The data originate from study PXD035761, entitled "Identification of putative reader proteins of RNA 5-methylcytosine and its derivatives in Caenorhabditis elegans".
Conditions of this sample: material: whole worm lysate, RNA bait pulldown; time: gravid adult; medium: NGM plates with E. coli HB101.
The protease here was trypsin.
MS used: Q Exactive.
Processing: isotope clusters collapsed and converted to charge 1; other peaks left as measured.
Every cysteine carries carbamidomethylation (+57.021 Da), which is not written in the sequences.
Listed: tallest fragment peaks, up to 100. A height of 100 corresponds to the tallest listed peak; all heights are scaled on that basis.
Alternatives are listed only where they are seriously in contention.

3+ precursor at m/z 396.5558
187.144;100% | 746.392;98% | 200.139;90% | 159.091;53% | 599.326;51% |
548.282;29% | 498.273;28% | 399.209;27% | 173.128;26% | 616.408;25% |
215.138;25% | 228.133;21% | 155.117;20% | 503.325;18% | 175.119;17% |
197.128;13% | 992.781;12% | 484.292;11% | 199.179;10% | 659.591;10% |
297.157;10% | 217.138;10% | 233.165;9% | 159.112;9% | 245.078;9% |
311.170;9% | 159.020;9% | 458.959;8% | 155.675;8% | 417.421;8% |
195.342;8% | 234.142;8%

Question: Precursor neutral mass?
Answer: Multiplying (m/z − 1.00728) by 3 gives a neutral mass of 1186.646 Da.

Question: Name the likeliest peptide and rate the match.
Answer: NITLFTVSHR
Reliability: near certain, 99%

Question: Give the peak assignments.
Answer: y1 (175.119); internal IT-CO (187.144); internal IT-H2O (197.128); a2 (200.139); internal IT (215.138); b2 (228.133); b3-H2O (311.170); y3 (399.209); y4 (498.273); y5 (599.326); y6 (746.392)

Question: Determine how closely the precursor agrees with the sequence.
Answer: With a calculated m/z of 396.5559, the error comes to -0.2 ppm.